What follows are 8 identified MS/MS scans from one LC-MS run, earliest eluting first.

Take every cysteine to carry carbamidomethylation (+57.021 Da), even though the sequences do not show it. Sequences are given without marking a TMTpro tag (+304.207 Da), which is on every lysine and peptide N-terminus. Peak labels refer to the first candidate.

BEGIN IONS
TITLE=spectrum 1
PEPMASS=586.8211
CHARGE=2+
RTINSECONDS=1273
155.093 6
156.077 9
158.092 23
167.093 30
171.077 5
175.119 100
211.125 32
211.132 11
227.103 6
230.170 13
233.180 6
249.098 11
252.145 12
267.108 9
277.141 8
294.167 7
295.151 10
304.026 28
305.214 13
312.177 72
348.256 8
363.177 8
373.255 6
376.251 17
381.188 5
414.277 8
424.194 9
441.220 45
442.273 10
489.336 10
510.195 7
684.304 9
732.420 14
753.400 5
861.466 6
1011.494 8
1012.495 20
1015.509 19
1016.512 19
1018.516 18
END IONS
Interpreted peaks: y1-NH3 at 158.092, y1 at 175.119, internal EH-H2O at 249.098, internal EH at 267.108, y2-H2O at 294.167, y2-NH3 at 295.151, intact tag at 305.214, y2 at 312.177, a1 at 348.256, b1 at 376.251, y3-NH3 at 424.194, y3 at 441.220, b2 at 489.336, y6 at 684.304, b5 at 732.420, b6 at 861.466
Leading candidate: AIAGDEHR
Confidence in the match: 0.99
Chemical formula: C43[13C]7H82N14[15N]2O16; Theoretical neutral mass: 1171.6270 Da

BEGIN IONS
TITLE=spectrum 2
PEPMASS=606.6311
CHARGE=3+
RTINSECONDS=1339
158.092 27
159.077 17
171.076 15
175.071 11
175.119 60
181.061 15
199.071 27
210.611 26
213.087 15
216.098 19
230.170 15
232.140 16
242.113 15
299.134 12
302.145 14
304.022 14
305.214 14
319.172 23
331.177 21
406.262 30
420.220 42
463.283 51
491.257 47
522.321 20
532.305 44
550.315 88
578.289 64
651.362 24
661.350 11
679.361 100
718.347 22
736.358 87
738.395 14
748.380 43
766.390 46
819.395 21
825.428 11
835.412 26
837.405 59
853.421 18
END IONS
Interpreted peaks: y1-NH3 at 158.092, internal TG at 159.077, internal SS at 175.071, y1 at 175.119, y4^2 at 210.611, internal SQ at 216.098, y2 at 232.140, y3-NH3 at 302.145, intact tag at 305.214, y3 at 319.172, b1 at 406.262, y4 at 420.220, b2 at 463.283, y5 at 491.257, a3 at 522.321, b3-H2O at 532.305, b3 at 550.315, y6 at 578.289, a4 at 651.362, b4-H2O at 661.350, b4 at 679.361, y8-H2O at 718.347, y8 at 736.358, a5 at 738.395, b5-H2O at 748.380, b5 at 766.390, y9-H2O at 819.395, a6 at 825.428, b6-H2O at 835.412, y9 at 837.405, b6 at 853.421
Leading candidate: TGSESSQTGTSATSGR
Confidence in the match: 0.99
Chemical formula: C64[13C]7H121N21[15N]2O32; Theoretical neutral mass: 1816.8724 Da; Source protein: Eukaryotic translation initiation factor 4B (Eif4b, Q5RKG9); Taxon: Rattus norvegicus

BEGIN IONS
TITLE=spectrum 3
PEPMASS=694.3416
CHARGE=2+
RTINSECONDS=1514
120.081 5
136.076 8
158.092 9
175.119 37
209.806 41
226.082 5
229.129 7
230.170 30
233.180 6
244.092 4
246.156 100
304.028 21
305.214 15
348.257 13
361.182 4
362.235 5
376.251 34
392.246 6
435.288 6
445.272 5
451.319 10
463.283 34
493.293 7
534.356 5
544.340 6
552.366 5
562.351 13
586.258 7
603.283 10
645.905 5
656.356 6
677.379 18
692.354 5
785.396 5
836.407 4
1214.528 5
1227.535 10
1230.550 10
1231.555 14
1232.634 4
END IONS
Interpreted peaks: imm. Y at 136.076, y1-NH3 at 158.092, y1 at 175.119, y2-NH3 at 229.129, y2 at 246.156, intact tag at 305.214, y3 at 361.182, b1 at 392.246, b2 at 493.293, y5-NH3 at 586.258, y5 at 603.283, b3 at 656.356, b4 at 785.396
Leading candidate: STYENQDAR
Confidence in the match: 0.99
Chemical formula: C51[13C]7H91N15[15N]2O22; Theoretical neutral mass: 1386.6700 Da

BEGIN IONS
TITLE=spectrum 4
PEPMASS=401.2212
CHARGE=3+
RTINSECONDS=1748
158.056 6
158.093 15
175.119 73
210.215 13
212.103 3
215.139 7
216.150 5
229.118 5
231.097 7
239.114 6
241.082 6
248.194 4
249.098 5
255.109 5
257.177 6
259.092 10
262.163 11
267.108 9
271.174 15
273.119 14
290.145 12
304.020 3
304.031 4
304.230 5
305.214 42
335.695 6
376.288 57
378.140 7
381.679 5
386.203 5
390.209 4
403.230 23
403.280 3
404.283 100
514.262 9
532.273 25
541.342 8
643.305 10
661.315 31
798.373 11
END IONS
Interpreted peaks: y1-NH3 at 158.093, y1 at 175.119, internal LD at 229.118, internal EE-CO at 231.097, internal HE-CO at 239.114, internal EE-H2O at 241.082, internal HE-H2O at 249.098, internal EE at 259.092, internal HE at 267.108, b2^2 at 271.174, y2-NH3 at 273.119, y2 at 290.145, intact tag at 305.214, b3^2 at 335.695, a1 at 376.288, y3-NH3 at 386.203, y3 at 403.230, b1 at 404.283, y4-H2O at 514.262, y4 at 532.273, b2 at 541.342, y5-H2O at 643.305, y5 at 661.315, y6 at 798.373
Leading candidate: VHEELDR
Confidence in the match: 0.85
Competing matches: VHEEIDR 0.15
Chemical formula: C45[13C]7H85N13[15N]2O17; Theoretical neutral mass: 1200.6423 Da

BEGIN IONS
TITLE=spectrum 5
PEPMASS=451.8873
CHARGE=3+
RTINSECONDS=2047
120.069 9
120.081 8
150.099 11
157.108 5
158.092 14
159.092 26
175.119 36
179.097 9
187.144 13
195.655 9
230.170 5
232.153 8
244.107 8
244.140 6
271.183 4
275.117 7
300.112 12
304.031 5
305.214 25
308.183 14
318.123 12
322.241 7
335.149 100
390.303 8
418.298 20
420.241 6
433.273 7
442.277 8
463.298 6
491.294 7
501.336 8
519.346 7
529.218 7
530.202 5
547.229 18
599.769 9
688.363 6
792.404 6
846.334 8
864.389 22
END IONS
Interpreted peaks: y1-H2O at 157.108, y1-NH3 at 158.092, imm. W at 159.092, y1 at 175.119, intact tag at 305.214, y2-NH3 at 318.123, y2 at 335.149, a1 at 463.298, b1 at 491.294, y4-H2O at 529.218, y4-NH3 at 530.202, y4 at 547.229, y6-NH3 at 846.334
Leading candidate: WCRPDCR
Confidence in the match: 0.98
Chemical formula: C50[13C]7H89N17[15N]2O15S2; Theoretical neutral mass: 1352.6403 Da

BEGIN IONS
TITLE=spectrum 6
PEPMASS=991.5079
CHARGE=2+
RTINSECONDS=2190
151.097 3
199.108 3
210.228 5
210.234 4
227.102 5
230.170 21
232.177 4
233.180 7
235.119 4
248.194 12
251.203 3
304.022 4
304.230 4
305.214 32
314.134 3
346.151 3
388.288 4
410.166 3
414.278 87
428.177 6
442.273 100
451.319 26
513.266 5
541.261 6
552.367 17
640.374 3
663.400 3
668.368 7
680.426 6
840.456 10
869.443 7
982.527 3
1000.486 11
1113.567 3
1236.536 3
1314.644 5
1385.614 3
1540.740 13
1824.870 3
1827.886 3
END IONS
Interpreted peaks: internal PE-CO at 199.108, internal PE at 227.102, intact tag at 305.214, internal PES at 314.134, a1 at 414.278, internal PESN at 428.177, b1 at 442.273, y1 at 451.319, internal PESNL at 541.261, y2 at 552.367, a3 at 640.374, y3-NH3 at 663.400, b3 at 668.368, y3 at 680.426, y4 at 840.456, b5 at 869.443, b6 at 982.527, y5 at 1000.486, y6 at 1113.567, y8 at 1314.644, y10 at 1540.740
Leading candidate: HPESNLCCQTK
Confidence in the match: 0.99
Chemical formula: C70[13C]14H138N20[15N]4O26S2; Theoretical neutral mass: 1981.0007 Da

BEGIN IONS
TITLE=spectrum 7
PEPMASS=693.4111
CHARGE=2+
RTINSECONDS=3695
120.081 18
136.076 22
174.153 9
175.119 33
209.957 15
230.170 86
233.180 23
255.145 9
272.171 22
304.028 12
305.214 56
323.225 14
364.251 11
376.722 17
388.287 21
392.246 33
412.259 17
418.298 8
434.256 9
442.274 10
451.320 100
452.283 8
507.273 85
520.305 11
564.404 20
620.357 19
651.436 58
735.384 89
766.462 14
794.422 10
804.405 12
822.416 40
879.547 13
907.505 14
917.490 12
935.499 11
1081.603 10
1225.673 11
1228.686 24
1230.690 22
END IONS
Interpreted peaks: intact tag at 305.214, a1 at 364.251, b1 at 392.246, y1 at 451.320, b2 at 507.273, y2 at 564.404, b3 at 620.357, y3 at 651.436, b4 at 735.384, y4 at 766.462, a5 at 794.422, b5-H2O at 804.405, b5 at 822.416, y5 at 879.547, a6 at 907.505, b6-H2O at 917.490, b6 at 935.499
Leading candidate: SDLDSLK
Confidence in the match: 0.99
Chemical formula: C48[13C]14H106N10[15N]4O20; Theoretical neutral mass: 1384.8059 Da; Source protein: Triokinase/FMN cyclase (Tkfc, Q4KLZ6); Taxon: Rattus norvegicus

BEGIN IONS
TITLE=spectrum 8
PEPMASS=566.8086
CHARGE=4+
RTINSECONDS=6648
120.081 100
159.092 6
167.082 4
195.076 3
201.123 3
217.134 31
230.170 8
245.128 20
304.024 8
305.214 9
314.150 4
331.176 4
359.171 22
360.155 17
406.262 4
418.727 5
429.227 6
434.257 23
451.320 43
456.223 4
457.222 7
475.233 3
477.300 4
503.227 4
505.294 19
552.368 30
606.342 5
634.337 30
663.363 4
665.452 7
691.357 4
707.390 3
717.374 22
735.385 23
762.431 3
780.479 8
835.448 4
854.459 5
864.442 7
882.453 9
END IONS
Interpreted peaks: imm. F at 120.081, internal FP-CO at 217.134, internal FP at 245.128, intact tag at 305.214, internal PFN at 359.171, internal PFD at 360.155, a1 at 406.262, b1 at 434.257, y1 at 451.320, internal PFNP at 456.223, a2 at 477.300, b2 at 505.294, y2 at 552.368, a3 at 606.342, b3 at 634.337, y3 at 665.452, a4 at 707.390, b4-H2O at 717.374, b4 at 735.385, y4 at 780.479, a5 at 854.459, b5-H2O at 864.442, b5 at 882.453
Leading candidate: EAETFPFNPFDLTK
Confidence in the match: 0.99
Chemical formula: C94[13C]14H160N18[15N]4O30; Theoretical neutral mass: 2263.2022 Da; Source protein: Catalase (Cat, P04762); Taxon: Rattus norvegicus

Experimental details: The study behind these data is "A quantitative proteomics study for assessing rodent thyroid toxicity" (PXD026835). The origin of the sample is Rattus norvegicus. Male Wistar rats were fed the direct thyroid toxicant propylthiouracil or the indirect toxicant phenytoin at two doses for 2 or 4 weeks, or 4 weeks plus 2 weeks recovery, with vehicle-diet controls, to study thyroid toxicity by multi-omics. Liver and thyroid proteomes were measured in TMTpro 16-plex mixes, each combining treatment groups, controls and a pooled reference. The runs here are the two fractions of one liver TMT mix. Recorded for this sample: strain: Wistar (RjHan:WI), male; material: liver; fraction: 2. Protease: trypsin. Mass spectrometer: Q Exactive HF. Fragmentation method: HCD.